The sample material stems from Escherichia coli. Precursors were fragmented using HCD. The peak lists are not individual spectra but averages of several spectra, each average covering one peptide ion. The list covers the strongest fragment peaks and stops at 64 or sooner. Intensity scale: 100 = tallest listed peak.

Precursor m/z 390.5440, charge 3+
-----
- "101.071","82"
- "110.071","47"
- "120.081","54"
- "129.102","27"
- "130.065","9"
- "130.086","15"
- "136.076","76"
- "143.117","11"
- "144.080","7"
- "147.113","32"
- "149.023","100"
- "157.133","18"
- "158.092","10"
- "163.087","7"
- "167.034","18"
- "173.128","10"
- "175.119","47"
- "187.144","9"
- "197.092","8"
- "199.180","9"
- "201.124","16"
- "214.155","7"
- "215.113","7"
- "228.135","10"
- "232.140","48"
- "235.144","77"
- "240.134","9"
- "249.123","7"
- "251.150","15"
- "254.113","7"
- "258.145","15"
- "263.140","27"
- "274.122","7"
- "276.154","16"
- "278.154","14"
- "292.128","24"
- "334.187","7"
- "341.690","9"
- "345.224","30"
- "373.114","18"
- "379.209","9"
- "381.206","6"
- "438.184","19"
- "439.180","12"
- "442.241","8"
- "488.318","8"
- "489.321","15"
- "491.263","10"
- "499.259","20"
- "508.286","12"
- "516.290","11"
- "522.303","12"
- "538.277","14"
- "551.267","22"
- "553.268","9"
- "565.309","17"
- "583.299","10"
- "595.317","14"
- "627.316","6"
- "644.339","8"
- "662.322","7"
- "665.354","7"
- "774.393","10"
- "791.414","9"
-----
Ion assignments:
y1: 175.119
y2: 232.140
y3: 345.224
y5: 516.290
y8: 791.414
b3: 379.209
b5: 583.299
y1-17: 158.092
y2-17: 215.113
y4-17: 442.241
y5-17: 499.259
y7-17: 627.316
y8-17: 774.393
a1: 101.071
a2: 214.155
H immonium: 110.071
F immonium: 120.081
Suggested sequence: (cam)-ALHFGAGNIGR 80% / ALH(cam)FGAGNIGR 20%
The doubt is over which residue is modified.